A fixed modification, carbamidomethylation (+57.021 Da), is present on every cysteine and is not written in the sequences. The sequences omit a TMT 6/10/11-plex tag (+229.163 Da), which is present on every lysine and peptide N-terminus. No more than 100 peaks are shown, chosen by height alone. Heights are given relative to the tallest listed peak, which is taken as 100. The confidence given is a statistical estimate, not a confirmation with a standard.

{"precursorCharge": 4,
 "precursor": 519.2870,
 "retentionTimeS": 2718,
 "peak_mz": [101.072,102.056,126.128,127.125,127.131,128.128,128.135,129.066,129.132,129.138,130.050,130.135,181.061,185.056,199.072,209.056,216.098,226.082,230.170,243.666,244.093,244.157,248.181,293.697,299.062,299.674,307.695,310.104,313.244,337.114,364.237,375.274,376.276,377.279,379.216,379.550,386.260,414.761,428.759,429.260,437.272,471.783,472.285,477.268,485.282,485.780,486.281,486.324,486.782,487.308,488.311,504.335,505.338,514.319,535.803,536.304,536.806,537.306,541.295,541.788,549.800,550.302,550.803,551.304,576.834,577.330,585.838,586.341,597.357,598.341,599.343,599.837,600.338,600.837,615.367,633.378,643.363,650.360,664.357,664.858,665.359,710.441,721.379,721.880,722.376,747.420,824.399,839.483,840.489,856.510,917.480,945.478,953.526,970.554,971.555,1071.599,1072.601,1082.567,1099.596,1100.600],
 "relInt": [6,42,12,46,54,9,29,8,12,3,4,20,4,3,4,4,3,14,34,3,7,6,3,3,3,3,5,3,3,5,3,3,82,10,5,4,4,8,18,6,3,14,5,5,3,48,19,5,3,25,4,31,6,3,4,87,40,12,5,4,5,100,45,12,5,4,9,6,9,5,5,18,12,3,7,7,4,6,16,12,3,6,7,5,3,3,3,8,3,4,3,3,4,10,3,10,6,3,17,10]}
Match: VRELENEVENEQK (confidence 0.99)
Formula: C82[13C]8H150N22[15N]2O31
Mass error: +3.9 ppm
Intensity explained: 75%
Measured neutral mass: 2073.119 Da
Residues whose order the peaks leave open: V1-E3
Fragment matches: 376.276 is y1; 504.335 is y2; 633.378 is y3; 747.420 is y4; 307.695 is b3^2; 364.237 is b4^2; 856.510 is b5; 428.759 is b5^2; 970.554 is b6; 485.780 is b6^2; 1099.596 is b7; 550.302 is b7^2; 599.837 is b8^2; 664.357 is b9^2; 721.379 is b10^2; 486.324 is y2-H2O; 487.308 is y2-NH3; 244.157 is y2-NH3^2; 615.367 is y3-H2O; 597.357 is b3-NH3; 710.441 is b4-NH3; 839.483 is b5-NH3; 953.526 is b6-NH3; 477.268 is b6-NH3^2; 1082.567 is b7-NH3; 541.295 is b7-H2O^2; 541.788 is b7-NH3^2; 1071.599 is a7; 216.098 is int(EN-CO); 226.082 is int(EN-H2O); 244.093 is int(EN); 101.072 is immonium Q; 102.056 is immonium E; 230.170 is whole tag; 126.128 is reporter ion; 127.125 is reporter ion; 127.131 is reporter ion; 128.128 is reporter ion; 128.135 is reporter ion; 129.132 is reporter ion; 129.138 is reporter ion; 130.135 is reporter ion; 377.279 is y1+i; 429.260 is b5^2+i; 486.281 is b6^2+i; 486.782 is b6^2+2i; 488.311 is y2-NH3+i; 505.338 is y2+i; 550.803 is b7^2+i; 551.304 is b7^2+2i; 600.338 is b8^2+i; 600.837 is b8^2+2i; 664.858 is b9^2+i; 665.359 is b9^2+2i; 721.880 is b10^2+i; 722.376 is b10^2+2i; 840.489 is b5-NH3+i; 971.555 is b6+i; 1072.601 is a7+i; 1100.600 is b7+i

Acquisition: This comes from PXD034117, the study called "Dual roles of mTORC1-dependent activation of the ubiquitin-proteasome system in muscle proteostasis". The biological source of the sample is Mus musculus. Gastrocnemius or tibialis anterior lysed in SDC, trypsin digested, TMT 10-plex labeled, high-pH fractionated into 12 fractions; nanoLC (EASY-nLC 1000, C18, 90 min gradient) on Q Exactive HF, HCD. The protein sample was treated with trypsin for digestion. Run on Q Exactive HF.